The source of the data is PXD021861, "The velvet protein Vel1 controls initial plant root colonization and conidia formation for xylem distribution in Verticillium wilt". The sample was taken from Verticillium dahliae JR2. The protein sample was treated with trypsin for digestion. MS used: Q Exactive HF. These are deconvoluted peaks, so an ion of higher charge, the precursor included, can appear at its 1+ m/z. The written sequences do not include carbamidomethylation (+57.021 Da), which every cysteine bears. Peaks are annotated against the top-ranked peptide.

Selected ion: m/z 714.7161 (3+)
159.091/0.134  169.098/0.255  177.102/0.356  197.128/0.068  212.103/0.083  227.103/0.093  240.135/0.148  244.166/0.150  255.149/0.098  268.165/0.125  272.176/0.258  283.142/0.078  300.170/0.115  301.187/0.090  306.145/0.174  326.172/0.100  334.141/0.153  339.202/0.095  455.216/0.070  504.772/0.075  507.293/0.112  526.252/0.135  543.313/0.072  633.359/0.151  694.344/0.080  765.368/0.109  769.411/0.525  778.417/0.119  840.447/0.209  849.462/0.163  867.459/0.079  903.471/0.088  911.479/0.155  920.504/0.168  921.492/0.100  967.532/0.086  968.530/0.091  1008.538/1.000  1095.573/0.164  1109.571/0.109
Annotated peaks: 159.091 imm W | 169.098 PA internal | 197.128 PV internal | 212.103 NP internal | 227.103 PE internal | 240.135 PAA internal | 244.166 y2 | 268.165 APV internal | 272.176 a2 | 283.142 NPA internal | 300.170 b2 | 326.172 PEV internal | 339.202 APVA internal | 455.216 PEVE internal | 504.772 y10^2+ | 507.293 PAPVAA internal | 526.252 PEVEA internal | 543.313 y5 | 769.411 y7 | 778.417 b7 | 840.447 y8 | 849.462 b8 | 903.471 b9-NH3 | 911.479 y9 | 920.504 b9 | 1008.538 y10 | 1109.571 y11
Assignment: WLNPAPVAALTPAAPEVEAPK
P(correct): 0.90
Mass error: -11.9 ppm; Explained intensity: 73%; Bonds covered: 11 of 20